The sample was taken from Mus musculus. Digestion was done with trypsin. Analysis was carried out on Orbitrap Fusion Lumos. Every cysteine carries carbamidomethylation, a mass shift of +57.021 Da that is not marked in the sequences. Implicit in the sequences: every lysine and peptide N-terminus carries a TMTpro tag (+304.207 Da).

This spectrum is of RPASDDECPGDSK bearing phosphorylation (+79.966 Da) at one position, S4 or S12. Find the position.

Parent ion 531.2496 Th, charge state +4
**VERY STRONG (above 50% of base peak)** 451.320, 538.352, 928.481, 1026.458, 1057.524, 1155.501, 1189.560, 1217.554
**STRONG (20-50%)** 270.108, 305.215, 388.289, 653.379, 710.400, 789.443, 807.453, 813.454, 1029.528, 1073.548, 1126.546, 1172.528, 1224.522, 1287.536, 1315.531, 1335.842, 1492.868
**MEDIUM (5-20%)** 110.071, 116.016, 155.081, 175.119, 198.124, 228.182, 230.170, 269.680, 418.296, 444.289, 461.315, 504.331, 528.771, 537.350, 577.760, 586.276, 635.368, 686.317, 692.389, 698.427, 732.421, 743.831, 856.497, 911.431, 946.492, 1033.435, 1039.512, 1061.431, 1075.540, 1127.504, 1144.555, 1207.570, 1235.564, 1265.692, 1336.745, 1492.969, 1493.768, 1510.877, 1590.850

S4 bears the modification, and the peptide is RPAS(ph)DDECPGDSK. Judged by y2 at 538.352, b6 at 1026.458 and b7 at 1155.501, the fit is to S4 and not to S12.

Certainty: 0.99
Interpreted peaks: 155.081: int(PG) | 269.680: y2^2+ | 270.108: int(PGD) | 305.215: tag ion | 451.320: y1 | 461.315: b1 | 538.352: y2 | 635.368: y3-H2O | 653.379: y3 | 686.317: b10-H3PO4^2+ | 692.389: y4-H2O | 698.427: b4-H3PO4 | 710.400: y4 | 743.831: b11-H3PO4^2+ | 789.443: y5-H2O | 807.453: y5 | 813.454: b5-H3PO4 | 911.431: b5 | 928.481: b6-H3PO4 | 1026.458: b6 | 1057.524: b7-H3PO4 | 1127.504: a7 | 1155.501: b7 | 1217.554: b8-H3PO4 | 1287.536: a8 | 1315.531: b8